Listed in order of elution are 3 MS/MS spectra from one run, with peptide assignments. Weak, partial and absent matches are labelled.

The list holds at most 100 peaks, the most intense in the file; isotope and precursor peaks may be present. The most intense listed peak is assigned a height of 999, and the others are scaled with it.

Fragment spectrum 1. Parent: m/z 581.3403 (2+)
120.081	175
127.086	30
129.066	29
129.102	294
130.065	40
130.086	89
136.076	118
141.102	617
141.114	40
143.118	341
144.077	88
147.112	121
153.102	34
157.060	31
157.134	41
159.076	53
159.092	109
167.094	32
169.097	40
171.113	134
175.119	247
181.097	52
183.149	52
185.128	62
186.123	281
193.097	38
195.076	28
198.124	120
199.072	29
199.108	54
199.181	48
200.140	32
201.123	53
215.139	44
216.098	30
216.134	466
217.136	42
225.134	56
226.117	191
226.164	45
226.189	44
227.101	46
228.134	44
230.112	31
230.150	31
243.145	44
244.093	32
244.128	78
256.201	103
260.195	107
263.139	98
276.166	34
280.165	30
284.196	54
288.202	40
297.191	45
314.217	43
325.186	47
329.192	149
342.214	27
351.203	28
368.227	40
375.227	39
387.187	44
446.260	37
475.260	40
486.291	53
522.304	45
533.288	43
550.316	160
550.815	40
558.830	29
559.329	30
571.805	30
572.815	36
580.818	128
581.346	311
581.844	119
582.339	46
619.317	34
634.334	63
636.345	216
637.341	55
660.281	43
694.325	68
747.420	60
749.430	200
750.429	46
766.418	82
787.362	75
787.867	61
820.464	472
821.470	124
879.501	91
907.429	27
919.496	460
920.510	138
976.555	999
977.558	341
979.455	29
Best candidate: [Carbamidomethyl]-KGVAINFVTR, probability 80% / K[Carbamidomethyl]GVAINFVTR, probability 5%
What each peak is for the leading candidate:
F immonium 120.08
y1 175.12
b1 186.12
b2-H2O 225.13
b2-NH3 226.12
int. GVA 228.13
b2 243.15
y2 276.17
int. VAI 284.20
a3 314.22
b3-NH3 325.19
b3 342.21
y4 522.30
y5-NH3 619.32
y5 636.35
y6 749.43
y6 iso1 750.43
y7 820.46
y7 iso1 821.47
y9 976.56
y9 iso1 977.56

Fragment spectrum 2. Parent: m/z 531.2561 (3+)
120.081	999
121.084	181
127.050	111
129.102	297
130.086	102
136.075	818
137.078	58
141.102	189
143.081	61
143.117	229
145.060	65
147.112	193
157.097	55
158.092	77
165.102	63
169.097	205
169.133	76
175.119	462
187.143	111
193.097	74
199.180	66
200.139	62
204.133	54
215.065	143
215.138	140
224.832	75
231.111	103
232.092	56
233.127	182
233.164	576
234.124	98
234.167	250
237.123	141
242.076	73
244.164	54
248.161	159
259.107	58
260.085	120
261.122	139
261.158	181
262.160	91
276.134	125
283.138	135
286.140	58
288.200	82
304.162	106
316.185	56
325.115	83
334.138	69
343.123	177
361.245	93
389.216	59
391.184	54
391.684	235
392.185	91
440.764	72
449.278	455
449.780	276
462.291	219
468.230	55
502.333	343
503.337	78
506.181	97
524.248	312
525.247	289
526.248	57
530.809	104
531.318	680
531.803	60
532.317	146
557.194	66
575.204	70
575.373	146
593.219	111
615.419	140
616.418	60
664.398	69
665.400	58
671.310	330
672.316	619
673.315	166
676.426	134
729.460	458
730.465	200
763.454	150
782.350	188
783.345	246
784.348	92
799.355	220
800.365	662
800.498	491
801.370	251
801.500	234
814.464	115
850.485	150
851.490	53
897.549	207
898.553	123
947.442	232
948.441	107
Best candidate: [Carbamidomethyl]-DSTYSMSSTLTLTK, probability 50% / D[Carbamidomethyl]STYSMSSTLTLTK, probability 20% / something else, probability 30%
What each peak is for the leading candidate:
y1-H2O 129.10
y1-NH3 130.09
Y immonium 136.08
Y immonium iso1 137.08
a1 145.06
y1 147.11
a2 232.09
b2-H2O 242.08
y2 248.16
b2 260.09
b3-H2O 343.12
y3 361.25
y4 462.29
b4-H2O 506.18
y5 575.37
b5-H2O 593.22
y6 676.43
y7 763.45
y8 850.49
y8 iso1 851.49

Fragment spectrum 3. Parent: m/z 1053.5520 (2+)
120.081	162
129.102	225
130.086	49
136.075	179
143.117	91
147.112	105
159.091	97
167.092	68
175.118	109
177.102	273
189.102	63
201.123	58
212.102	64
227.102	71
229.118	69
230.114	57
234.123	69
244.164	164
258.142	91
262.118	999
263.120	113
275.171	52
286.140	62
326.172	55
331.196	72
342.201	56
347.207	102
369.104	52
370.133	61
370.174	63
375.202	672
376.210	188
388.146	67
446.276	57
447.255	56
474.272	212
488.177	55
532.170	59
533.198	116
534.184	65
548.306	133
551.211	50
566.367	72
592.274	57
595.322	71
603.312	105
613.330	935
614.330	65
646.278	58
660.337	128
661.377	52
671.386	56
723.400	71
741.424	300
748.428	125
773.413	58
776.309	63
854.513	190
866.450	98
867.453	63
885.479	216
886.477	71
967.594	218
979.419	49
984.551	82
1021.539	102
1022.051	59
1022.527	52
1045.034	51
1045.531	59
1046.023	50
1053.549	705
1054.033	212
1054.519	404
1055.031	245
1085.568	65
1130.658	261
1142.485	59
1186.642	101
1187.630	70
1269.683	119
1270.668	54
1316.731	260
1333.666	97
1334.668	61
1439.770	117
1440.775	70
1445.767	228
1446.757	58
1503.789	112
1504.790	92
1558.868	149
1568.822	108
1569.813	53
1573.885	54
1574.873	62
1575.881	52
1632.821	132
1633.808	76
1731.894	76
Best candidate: [Carbamidomethyl]-FGIVEGLM[Oxidation]TTVHSITATQK, probability 75% / something else, probability 25%
What each peak is:
F immonium 120.08
y1-H2O 129.10
y1-NH3 130.09
y1 147.11
a1 177.10
a2 234.12
y2-NH3 258.14
b2 262.12
b2 iso1 263.12
y2 275.17
int. VEG 286.14
int. IVE 342.20
a3 347.21
b3 375.20
a4 446.28
y4 447.26
b4 474.27
y5 548.31
b5 603.31
b6 660.34
y6 661.38
y7 748.43
b7 773.41
y16 2+ 866.45
y8 885.48
y8 iso1 886.48
y9 984.55
precursor 2+ 1053.55
y11 1186.64
y12-CH4SO 1269.68
y12 1333.67
y12 iso1 1334.67
y14 1503.79
y14 iso1 1504.79
y15-CH4SO 1568.82
y15-CH4SO iso1 1569.81
y15 1632.82
y16 1731.89

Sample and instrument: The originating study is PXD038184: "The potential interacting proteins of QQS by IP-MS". The analysed material came from Arabidopsis thaliana. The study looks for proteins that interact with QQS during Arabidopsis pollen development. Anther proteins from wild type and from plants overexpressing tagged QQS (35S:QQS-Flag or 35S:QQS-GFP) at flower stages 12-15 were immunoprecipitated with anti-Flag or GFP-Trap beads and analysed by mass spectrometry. The sample: material: anthers; time: flower stage 12-15; extract: immunoprecipitate. Protease: trypsin. Fragmentation: HCD; instrument: LTQ.